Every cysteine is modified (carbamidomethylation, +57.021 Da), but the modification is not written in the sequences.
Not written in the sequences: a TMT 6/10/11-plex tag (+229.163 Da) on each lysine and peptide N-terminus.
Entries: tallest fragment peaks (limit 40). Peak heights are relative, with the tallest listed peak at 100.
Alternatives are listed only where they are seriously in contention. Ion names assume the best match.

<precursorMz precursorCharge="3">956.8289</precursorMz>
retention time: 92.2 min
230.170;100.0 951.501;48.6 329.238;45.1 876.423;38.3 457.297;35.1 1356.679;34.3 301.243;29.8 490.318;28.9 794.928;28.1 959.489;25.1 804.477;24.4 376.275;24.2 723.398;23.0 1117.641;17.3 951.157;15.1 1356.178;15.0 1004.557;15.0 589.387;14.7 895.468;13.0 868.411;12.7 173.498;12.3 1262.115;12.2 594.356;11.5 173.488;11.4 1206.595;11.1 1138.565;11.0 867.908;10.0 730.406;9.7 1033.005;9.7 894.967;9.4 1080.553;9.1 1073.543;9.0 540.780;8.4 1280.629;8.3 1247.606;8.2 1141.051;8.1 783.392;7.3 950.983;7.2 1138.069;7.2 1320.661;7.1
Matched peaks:
376.275	y1 +K
490.318	y2 +N
589.387	y3 +V
804.477	y5 +SQ
1004.557	y7 +AE
1117.641	y8 +I
730.406	y11^2 +RAD
794.928	y12^2 +E
894.967	y14^2 +AE
959.489	y15^2 +E
1073.543	y17^2 +LD
1138.069	y18^2 +E
1206.595	y19^2 +H
329.238	b1 +V
457.297	b2 +Q
594.356	b3 +H
723.398	b4 +E
951.501	b6 +LD
1080.553	b7 +E
540.780	b7^2
1280.629	b9 +AE
783.392	b11^2 +ER
876.423	b13^2 +AD
1033.005	b16^2 +IAE
950.983	y15-NH3^2
1262.115	y20-NH3^2
867.908	b13-NH3^2
301.243	a1
951.157	parent-NH3^3
230.170	tag ion
868.411	b13-NH3^2 13C
895.468	y14^2 13C
1138.565	y18^2 13C
Peptide: VQHELDEAEERADIAESQVNK, almost certain, 99%
Share of listed intensity explained: 88% | Backbone bonds with an ion: 15 of 20 | Precursor neutral mass: 2867.465 Da | Residues the ladder does not order: L5-D6, A8-E9, A12-D13, A15-E16, S17-Q18

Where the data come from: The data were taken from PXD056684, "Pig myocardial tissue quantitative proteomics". Source organism: Sus scrofa domesticus. The sample: strain: Large White; material: myocardial tissue. Protein digestion was performed with trypsin. Measured on Orbitrap Fusion (HCD).